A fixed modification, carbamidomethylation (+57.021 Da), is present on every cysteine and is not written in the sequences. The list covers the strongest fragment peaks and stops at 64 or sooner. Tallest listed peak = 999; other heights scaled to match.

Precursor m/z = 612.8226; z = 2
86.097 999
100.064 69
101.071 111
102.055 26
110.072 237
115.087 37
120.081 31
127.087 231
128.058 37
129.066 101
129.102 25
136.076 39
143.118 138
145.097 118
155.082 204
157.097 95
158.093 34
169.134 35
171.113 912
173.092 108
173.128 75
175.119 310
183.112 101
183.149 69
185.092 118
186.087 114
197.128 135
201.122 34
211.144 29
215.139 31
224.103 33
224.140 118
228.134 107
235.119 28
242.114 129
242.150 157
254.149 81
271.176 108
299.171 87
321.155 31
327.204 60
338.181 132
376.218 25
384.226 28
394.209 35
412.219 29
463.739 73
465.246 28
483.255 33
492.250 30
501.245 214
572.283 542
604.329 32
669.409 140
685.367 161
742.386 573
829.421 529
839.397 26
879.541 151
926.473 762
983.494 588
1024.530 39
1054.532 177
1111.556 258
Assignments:
175.119 → y1
338.181 → y2
501.245 → y3
572.283 → y4
685.367 → y5
742.386 → y6
829.421 → y7
926.473 → y8
463.739 → y8++
983.494 → y9
492.250 → y9++
1054.532 → y10
1111.556 → y11
171.113 → b2
242.150 → b3
299.171 → b4
483.255 → b6
158.093 → y1-NH3
321.155 → y2-NH3
224.140 → b3-H2O
465.246 → b6-H2O
143.118 → a2
271.176 → a4
101.071 → GA-CO internal
127.087 → GP-CO internal
129.066 → GA internal
155.082 → GP internal
157.097 → PS-CO internal
185.092 → PS internal
186.087 → GAG internal
224.103 → GPS-H2O internal
242.114 → GPS internal
86.097 → immonium L/I
136.076 → immonium Y
Peptide: LGAGPSGLAYYR
Reliability: 99%
Theoretical neutral mass: 1223.6299 Da | Precursor error: +0.6 ppm | Intensity explained: 80% | Bonds covered: 11 of 11 | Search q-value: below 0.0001 | Observed mass: 1223.631 Da | Order not shown by the fragments: none

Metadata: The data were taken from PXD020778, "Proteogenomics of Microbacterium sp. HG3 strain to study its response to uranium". The sample was obtained from Microbacterium sp. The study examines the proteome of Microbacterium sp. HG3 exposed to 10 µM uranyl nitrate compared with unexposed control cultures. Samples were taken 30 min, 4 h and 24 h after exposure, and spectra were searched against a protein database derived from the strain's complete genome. Protease for the digest: trypsin. Data were collected on Q Exactive HF.